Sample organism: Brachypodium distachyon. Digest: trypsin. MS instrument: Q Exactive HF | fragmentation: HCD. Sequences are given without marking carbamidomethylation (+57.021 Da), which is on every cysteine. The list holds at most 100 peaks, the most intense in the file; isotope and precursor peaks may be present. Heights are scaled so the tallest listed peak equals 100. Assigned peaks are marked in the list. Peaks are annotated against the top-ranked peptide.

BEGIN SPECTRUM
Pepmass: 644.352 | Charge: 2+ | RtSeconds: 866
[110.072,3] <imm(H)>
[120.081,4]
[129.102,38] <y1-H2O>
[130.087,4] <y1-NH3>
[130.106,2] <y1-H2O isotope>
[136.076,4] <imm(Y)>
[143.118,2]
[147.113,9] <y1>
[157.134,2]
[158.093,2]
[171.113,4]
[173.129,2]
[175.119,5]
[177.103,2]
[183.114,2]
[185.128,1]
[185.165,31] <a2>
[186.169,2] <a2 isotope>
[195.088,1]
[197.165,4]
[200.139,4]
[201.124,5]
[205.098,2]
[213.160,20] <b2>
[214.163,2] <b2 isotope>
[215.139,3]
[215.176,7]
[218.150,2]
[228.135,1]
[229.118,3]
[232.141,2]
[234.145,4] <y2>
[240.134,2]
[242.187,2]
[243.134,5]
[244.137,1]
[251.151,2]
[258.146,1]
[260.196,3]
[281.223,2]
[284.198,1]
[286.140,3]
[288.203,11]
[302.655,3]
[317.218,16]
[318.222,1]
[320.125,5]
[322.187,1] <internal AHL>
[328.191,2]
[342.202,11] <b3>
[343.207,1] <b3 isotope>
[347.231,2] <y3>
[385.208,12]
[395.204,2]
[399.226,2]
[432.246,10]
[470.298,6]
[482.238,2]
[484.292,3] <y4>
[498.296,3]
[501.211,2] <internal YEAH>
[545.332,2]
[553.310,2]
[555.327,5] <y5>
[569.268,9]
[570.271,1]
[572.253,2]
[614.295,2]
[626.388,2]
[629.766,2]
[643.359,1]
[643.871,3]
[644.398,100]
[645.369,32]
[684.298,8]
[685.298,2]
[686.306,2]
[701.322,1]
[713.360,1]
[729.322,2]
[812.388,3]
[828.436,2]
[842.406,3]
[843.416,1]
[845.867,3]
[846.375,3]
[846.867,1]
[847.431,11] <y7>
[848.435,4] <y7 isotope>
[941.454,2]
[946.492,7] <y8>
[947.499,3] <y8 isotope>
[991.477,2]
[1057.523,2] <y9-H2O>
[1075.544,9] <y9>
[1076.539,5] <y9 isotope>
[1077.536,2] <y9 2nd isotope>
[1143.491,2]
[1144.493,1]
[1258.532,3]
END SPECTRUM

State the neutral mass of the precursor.
The m/z less the proton mass (1.00728), all multiplied by 2, is 1286.689 Da.

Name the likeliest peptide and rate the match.
VLEVYEAHLSK - near certain, 99%

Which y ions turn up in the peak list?
y1, y2, y3, y4, y5, y7, y8 and y9.

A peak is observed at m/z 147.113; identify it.
The ion observed at m/z 147.113 is y1. It represents the last residue (K), charge 1+.

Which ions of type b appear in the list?
b2 and b3.

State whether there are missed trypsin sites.
No missed cleavages.